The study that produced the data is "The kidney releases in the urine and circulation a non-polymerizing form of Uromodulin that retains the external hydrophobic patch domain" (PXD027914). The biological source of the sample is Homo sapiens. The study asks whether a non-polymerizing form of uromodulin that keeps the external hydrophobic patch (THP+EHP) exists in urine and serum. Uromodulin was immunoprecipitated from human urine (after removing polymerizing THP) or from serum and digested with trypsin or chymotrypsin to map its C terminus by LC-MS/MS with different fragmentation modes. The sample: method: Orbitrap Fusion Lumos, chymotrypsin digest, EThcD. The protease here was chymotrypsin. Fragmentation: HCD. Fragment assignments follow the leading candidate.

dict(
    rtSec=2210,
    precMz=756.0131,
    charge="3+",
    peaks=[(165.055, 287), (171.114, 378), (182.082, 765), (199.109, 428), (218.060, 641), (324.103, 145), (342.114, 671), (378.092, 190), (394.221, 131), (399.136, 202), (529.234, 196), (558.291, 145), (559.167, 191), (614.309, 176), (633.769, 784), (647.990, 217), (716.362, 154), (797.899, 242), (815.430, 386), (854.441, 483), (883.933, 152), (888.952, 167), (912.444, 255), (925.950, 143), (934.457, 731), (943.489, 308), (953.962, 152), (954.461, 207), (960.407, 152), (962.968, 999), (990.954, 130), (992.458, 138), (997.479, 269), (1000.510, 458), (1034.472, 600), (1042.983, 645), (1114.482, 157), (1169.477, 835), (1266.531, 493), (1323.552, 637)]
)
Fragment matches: y1 +Y (182.082), y2 +C[+57.0215] (342.114), y3 +G (399.136), y4 +C[+57.0215] (559.167), y9 (1169.477), y10 +P (1266.531), y10++ (633.769), y11 +G (1323.552), y18++ (990.954), y19++ +S (1034.472), b2 +TP (199.109), b6 (558.291), b8 +SA (716.362), b9 +V (815.430), b10 +Q (943.489), b11 +G (1000.510), b16++ (797.899), b17++ +L (854.441), b18++ +C[+57.0215] (934.457), b19++ +G (962.968), b20++ +C[+57.0215] (1042.983), y2-H2O (324.103), b18-NH3++ (925.950), b19-H2O++ (953.962), b19-NH3++ (954.461), a2 (171.114), int(C[+57.0215]G) (218.060), int(C[+57.0215]GC[+57.0215]) (378.092)
ID: TPSSGKSAVQGPPERDLC[+57.0215]GC[+57.0215]Y
Confidence: 99%
Modified residues: carbamidomethylation on C18 and carbamidomethylation on C20
Elemental formula: C93H148N28O34S2
Calculated monoisotopic mass: 2265.0154 Da
Explained intensity: 84%
Bond coverage: 13 of 20
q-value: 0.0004
Order taken from the database: T1-P2, S4-K6, S7-A8, P13-D16